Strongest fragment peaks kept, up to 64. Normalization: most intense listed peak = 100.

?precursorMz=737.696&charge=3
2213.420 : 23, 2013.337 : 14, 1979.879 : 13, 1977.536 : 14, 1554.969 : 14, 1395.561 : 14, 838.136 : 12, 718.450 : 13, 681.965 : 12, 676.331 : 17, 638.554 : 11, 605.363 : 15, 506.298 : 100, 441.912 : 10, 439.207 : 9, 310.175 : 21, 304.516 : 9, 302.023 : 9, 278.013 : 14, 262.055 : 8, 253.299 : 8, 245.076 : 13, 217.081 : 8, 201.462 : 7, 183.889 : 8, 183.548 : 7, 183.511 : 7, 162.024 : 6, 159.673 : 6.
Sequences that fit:
1. KTEM[Oxidation]GLTEEDEDVLVPVYK (strong)
Calculated monoisotopic mass: 2210.0664 Da; Cleavages seen: 5 of 18; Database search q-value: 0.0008; Measured neutral mass: 2210.066 Da
Interpreted peaks:
310.18 y2
506.30 y4
605.36 y5
676.33 b6
718.45 y6

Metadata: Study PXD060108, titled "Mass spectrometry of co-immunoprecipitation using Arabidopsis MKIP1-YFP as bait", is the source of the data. Biological source: Arabidopsis thaliana. Soluble leaf proteins immunoprecipitated with anti-YFP µMACS beads; TCA precipitation, microwave trypsin digestion, optional Phoenix cleanup; nanoAcquity C18 90-min gradient, Q Exactive DDA top12 HCD; MaxQuant. Sample conditions: strain: Col-0; extract: anti-YFP co-immunoprecipitate. Enzyme used for proteolysis: trypsin. The data come from Q Exactive. The software merged each recognised isotope cluster into one peak at charge 1.